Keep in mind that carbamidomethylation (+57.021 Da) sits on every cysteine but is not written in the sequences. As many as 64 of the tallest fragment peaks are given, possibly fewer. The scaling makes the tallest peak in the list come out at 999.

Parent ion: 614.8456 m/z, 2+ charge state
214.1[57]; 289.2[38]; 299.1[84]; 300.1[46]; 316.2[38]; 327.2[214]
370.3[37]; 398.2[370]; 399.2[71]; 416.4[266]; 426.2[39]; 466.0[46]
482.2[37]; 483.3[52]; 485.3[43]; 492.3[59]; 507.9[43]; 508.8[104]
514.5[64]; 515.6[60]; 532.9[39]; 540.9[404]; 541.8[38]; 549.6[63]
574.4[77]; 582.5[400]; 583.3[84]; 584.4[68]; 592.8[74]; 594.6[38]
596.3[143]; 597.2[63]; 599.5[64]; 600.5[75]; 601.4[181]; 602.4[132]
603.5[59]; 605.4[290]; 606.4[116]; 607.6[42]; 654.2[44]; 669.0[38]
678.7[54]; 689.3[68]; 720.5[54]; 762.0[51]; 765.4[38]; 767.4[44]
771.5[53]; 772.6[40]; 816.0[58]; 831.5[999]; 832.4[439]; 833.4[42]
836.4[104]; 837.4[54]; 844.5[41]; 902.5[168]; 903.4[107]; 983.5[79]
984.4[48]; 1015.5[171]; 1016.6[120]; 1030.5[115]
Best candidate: NVLAPPFPFAR
Match confidence: very strong
Formula: C60H89N15O13
Error: +0.2 ppm
Explained intensity: 48%
From protein: assimilatory sulfite reductase (ferredoxin) (KP509_16G077400, A0A8T2T4Q0)
Peak labels:
b2 214.1
a3 299.1
b3 327.2
a4 370.3
b4 398.2
b4 isotope 399.2
y7++ 416.4
b6-H2O 574.4
y7 831.5
y7 isotope 832.4
b8 836.4
b8 isotope 837.4
y8 902.5
y8 isotope 903.4
b9 983.5
b9 isotope 984.4
y9 1015.5
y9 isotope 1016.6

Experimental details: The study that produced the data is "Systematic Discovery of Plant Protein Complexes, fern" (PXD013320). This sample is of Ceratopteris richardii origin. The sample: run type: fraction series; material: frond extract; extract: native extract, size exclusion chromatography. The proteins had been digested by trypsin. Spectra were acquired on Orbitrap Fusion. The fragment scans are low resolution (about ±0.5 m/z).